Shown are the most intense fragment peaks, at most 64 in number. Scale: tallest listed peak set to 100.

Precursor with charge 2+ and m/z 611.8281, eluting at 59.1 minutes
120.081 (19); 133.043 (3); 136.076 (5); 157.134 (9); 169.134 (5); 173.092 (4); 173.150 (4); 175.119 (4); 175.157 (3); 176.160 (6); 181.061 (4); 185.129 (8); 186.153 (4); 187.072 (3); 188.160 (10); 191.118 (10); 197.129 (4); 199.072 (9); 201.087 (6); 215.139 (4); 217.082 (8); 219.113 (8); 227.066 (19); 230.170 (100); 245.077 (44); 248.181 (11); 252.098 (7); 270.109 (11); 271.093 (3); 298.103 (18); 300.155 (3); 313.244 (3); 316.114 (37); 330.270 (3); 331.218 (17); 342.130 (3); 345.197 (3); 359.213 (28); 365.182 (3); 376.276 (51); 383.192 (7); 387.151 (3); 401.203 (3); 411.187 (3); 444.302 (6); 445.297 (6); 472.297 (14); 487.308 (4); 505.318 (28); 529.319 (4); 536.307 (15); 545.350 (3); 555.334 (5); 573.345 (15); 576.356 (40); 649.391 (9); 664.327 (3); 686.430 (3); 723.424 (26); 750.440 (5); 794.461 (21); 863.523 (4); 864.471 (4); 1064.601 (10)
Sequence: EDAIAFAEK[TMT6plex]
Certainty: 99%
Precursor error: -2.3 ppm
Intensity explained: 63%
Bond coverage: 7 of 8
Source protein: NADH dehydrogenase [ubiquinone] iron-sulfur protein 4, mitochondrial (Ndufs4, Q9CXZ1)
Organism: Mus musculus
Observed mass: 1221.642 Da
Peaks accounted for:
376.276  y(1)
505.318  y(2)
576.356  y(3)
723.424  y(4)
794.461  y(5)
245.077  b(2)
316.114  b(3)
487.308  y(2)-H2O
227.066  b(2)-H2O
298.103  b(3)-H2O
411.187  b(4)-H2O
217.082  a(2)
157.134  internal-AI-CO
173.092  internal-AE-CO
185.129  internal-AI
187.072  internal-DA
191.118  internal-AF-CO
201.087  internal-AE
219.113  internal-AF
300.155  internal-DAI
120.081  imm F
230.170  intact tag

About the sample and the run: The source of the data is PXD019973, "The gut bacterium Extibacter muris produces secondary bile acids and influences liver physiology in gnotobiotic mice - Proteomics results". Organism: Mus musculus. Sample details: material: liver. enzyme=trypsin. Data were collected on Q Exactive HF.